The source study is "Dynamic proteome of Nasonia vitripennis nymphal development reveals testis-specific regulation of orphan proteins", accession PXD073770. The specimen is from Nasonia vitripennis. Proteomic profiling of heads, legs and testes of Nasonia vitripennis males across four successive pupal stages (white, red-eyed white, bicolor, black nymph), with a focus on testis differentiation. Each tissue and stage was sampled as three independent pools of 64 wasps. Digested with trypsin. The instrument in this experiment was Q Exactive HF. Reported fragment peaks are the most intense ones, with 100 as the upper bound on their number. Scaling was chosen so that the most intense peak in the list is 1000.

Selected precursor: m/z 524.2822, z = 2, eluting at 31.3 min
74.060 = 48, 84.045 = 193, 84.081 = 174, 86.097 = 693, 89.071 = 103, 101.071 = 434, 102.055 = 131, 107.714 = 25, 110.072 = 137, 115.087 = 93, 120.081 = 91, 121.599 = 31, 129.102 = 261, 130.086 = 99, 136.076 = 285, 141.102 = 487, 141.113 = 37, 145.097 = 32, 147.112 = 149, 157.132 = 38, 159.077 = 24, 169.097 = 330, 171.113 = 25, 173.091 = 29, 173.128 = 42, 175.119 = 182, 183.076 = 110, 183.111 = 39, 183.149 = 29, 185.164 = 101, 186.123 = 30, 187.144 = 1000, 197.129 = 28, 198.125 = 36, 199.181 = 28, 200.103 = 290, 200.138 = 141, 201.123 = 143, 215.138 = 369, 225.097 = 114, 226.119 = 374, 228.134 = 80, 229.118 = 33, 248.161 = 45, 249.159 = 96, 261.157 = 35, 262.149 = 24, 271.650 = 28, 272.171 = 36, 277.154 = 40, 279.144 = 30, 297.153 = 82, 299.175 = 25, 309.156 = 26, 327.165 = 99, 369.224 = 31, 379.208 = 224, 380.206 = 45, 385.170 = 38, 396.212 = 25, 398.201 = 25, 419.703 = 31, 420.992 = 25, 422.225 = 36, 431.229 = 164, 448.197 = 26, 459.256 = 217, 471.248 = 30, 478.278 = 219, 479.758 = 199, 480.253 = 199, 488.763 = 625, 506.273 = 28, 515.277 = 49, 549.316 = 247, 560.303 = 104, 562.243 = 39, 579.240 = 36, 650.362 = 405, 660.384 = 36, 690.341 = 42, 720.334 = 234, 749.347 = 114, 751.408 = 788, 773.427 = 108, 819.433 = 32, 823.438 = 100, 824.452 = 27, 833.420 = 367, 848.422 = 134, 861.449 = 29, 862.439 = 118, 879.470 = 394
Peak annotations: y1 +R = 175.12, y3 +GF = 379.21, y4 +V = 478.28, y5 +A = 549.32, y6 +T = 650.36, y7 +T = 751.41, y8 +Q = 879.47, y9²⁺ +P = 488.76, b2 +AP = 169.10, b3 +Q = 297.15, b4 +T = 398.20, y8-H2O = 861.45, y8-NH3 = 862.44, y8-H2O²⁺ = 431.23, y9-H2O²⁺ = 479.76, y9-NH3²⁺ = 480.25, b3-H2O = 279.14, a2 = 141.10, precursor-H2O²⁺ = 515.28, int AVG = 228.13, int PQT-H2O = 309.16, int PQT = 327.17, T immonium = 74.06, Q-NH3 immonium = 84.05, Q immonium = 101.07, F immonium = 120.08
Candidate: APQTTAVGFR
Confidence: very high, 99%
Alternatives: none
Modified residues: none
Elemental formula: C46H74N14O14
Calculated monoisotopic mass: 1046.5509 Da
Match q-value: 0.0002
Protein: PCI domain-containing protein (100114055, A0A7M7G7B9)
Protein positions: 279-288
Precursor neutral mass: 1046.550 Da
Residues whose order the peaks leave open: G8-F9
Probably co-isolated: TILC(+57.02)TPTGGK/2 at m/z 524.28, with y1 = 147.11, b2 = 215.14, y3 = 261.16, y5 = 459.26, y6 = 560.30, y7 = 720.33, y8 = 833.42